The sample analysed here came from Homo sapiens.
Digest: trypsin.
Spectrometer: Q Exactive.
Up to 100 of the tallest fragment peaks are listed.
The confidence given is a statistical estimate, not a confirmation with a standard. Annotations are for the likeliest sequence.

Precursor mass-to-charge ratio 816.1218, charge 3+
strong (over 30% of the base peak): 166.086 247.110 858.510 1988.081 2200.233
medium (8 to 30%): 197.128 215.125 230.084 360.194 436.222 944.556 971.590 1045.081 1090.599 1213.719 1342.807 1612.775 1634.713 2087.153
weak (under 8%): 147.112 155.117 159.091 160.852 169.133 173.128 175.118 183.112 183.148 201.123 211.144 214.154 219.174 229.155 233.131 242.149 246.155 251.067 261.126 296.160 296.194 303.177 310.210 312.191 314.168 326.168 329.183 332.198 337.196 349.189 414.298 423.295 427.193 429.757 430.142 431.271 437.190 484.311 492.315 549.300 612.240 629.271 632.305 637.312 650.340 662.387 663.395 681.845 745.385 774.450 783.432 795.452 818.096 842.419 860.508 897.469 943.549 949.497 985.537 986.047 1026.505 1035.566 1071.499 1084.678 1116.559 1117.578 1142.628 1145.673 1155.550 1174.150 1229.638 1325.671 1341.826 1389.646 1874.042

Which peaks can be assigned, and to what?
2200.233 y20, 858.510 y8, 1988.081 y18, 247.110 b2, 360.194 b3, 2087.153 y19, 1213.719 y11, 971.590 y9, 436.222 y4, 197.128 int PV, 1341.826 y12, 1874.042 y17, 310.210 int LPV, 1174.150 y21++, 183.112 b2-CH4SO, 296.194 b3-CH4SO, 429.757 y8++, 1084.678 y10, 261.126 y2-NH3, 549.300 y5, 986.047 y18-H2O++ 13C, 169.133 int PV-CO, 484.311 int KELL, 332.198 a3, 423.295 int LLPV, 173.128 int TV-CO, 201.123 int TV, 1035.566 y19-NH3++, 211.144 int LP, 662.387 y6, 183.148 int LP-CO, 985.537 y18-H2O++, 681.845 b12++, 349.189 y3, 147.112 y1

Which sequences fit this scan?
VM[Oxidation]LVNSMNTVKELLPVLISAMK 0.99

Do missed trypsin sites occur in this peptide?
No cut occurred after K11, so the count is 1.